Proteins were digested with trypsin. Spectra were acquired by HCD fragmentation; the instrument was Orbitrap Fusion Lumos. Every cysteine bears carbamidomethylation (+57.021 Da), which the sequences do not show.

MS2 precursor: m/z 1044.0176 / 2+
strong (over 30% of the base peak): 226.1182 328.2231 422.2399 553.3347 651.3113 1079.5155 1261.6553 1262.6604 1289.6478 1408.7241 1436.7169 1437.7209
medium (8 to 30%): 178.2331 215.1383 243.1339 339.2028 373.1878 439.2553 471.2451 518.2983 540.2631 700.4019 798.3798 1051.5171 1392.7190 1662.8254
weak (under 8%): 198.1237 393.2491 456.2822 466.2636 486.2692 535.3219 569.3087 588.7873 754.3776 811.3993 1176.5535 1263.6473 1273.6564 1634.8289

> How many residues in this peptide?
It has 18 residues.

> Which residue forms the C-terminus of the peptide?
Leucine or isoleucine [L/I].

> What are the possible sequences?
AWGRPWGPGNPIFPQLT[Phospho]L (confidence 0.99)

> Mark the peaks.
m/z 1408.7241: a13
m/z 1437.7209: b13 isotope
m/z 1436.7169: b13
m/z 553.3347: y5-H3PO4
m/z 226.1182: int PQ
m/z 1262.6604: a12 isotope
m/z 1261.6553: a12
m/z 1079.5155: b10
m/z 328.2231: y3-H3PO4
m/z 1289.6478: b12
m/z 651.3113: y5
m/z 339.2028: int PQL
m/z 700.4019: y6-H3PO4
m/z 471.2451: b4
m/z 1051.5171: a10
m/z 798.3798: y6
m/z 215.1383: y2-H3PO4
m/z 540.2631: b10^2+
m/z 373.1878: int FPQ
m/z 588.7873: b11^2+
m/z 198.1237: int PQ-CO
m/z 811.3993: b7
m/z 486.2692: int IFPQ
m/z 754.3776: b6
m/z 456.2822: y4-H3PO4

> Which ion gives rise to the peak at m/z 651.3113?
m/z 651.3113: y5, the last 5 residues (PQLTL), charge 1+.